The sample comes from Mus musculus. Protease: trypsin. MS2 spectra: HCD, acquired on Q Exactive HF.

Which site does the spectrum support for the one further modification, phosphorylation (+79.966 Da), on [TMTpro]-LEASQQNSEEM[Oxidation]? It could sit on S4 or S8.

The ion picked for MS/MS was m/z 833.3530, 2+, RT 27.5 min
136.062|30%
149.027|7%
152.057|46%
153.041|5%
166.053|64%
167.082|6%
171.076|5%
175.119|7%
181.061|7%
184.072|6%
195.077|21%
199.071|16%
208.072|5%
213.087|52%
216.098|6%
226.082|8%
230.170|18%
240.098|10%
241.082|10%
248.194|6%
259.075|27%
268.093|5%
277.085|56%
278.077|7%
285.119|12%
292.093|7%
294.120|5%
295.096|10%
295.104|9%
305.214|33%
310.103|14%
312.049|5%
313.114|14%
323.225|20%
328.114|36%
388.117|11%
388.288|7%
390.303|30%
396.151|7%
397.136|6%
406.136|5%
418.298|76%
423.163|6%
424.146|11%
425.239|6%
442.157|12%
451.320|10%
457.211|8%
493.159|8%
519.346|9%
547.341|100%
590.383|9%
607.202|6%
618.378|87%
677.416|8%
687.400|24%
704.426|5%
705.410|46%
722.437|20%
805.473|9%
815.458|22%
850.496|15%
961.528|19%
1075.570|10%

On the basis of b4 at 705.410, b6 at 961.528 and b7 at 1075.570, the site that fits is S8, not S4. The site turns out to be S8: [TMTpro]-LEASQQNS[Phospho]EEM[Oxidation].

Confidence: 0.99
Annotation: 166.053 = y1, 216.098 = internal SQ, 277.085 = y2-H2O, 295.096 = y2, 305.214 = intact tag, 390.303 = a1, 418.298 = b1, 493.159 = y4-H3PO4, 519.346 = a2, 547.341 = b2, 590.383 = a3, 607.202 = y5-H3PO4, 618.378 = b3, 677.416 = a4, 687.400 = b4-H2O, 705.410 = b4, 815.458 = b5-H2O, 961.528 = b6, 1075.570 = b7